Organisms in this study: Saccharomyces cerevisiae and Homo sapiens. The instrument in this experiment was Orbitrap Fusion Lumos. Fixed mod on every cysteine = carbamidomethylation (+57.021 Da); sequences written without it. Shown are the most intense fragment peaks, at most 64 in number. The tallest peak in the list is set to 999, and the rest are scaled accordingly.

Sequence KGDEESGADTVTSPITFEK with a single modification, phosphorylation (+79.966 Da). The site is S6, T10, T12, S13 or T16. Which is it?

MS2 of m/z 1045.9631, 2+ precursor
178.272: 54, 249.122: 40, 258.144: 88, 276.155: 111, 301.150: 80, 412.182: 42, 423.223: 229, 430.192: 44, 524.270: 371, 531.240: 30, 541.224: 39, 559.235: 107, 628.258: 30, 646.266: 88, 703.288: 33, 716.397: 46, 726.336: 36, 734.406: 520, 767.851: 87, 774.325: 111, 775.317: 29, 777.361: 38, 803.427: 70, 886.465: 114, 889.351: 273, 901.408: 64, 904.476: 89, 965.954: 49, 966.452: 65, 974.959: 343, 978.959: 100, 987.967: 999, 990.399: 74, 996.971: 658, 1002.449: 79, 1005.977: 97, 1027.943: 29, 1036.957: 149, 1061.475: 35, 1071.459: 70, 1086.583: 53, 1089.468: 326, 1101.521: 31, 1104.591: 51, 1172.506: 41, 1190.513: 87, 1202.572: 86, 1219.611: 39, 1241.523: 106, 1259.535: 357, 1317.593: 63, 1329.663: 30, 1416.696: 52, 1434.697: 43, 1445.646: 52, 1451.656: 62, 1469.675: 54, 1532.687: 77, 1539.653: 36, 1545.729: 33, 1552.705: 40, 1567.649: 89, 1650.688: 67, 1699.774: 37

Site assignment: S13 (KGDEESGADTVTS(+79.97)PITFEK). Ion evidence (y(7) at 901.408 and b(12) at 1190.513) fits S13, not T12. ion(s): y(8) at 1002.449, b(11) at 1089.468 and b(12) at 1190.513 | fits: S13 | does not fit: T10. The modification must be on S13, not on T16, to fit y(4) at 524.270, y(6) at 734.406 and b(15) at 1567.649.

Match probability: 99%
Matched peaks: 249.122 = int TF | 258.144 = y(2)-H2O | 276.155 = y(2) | 301.150 = b(3) | 412.182 = b(4)-H2O | 423.223 = y(3) | 430.192 = b(4) | 524.270 = y(4) | 531.240 = a(5) | 541.224 = b(5)-H2O | 559.235 = b(5) | 628.258 = b(6)-H2O | 646.266 = b(6) | 703.288 = b(7) | 716.397 = y(6)-H2O | 734.406 = y(6) | 774.325 = b(8) | 775.317 = b(15)-H2O²⁺ | 803.427 = y(7)-H3PO4 | 889.351 = b(9) | 901.408 = y(7) | 904.476 = y(8)-H3PO4 | 990.399 = b(10) | 996.971 = precursor-H3PO4²⁺ | 1002.449 = y(8) | 1036.957 = precursor-H2O²⁺ | 1061.475 = a(11) | 1071.459 = b(11)-H2O | 1089.468 = b(11) | 1101.521 = y(9) | 1104.591 = y(10)-H3PO4 | 1172.506 = b(12)-H2O | 1190.513 = b(12) | 1202.572 = y(10) | 1219.611 = y(11)-H3PO4 | 1259.535 = b(13)-H3PO4 | 1317.593 = y(11) | 1434.697 = y(14)-H3PO4 | 1445.646 = y(13) | 1469.675 = b(15)-H3PO4 | 1532.687 = y(14) | 1539.653 = a(15) | 1567.649 = b(15) | 1650.688 = b(16)-H2O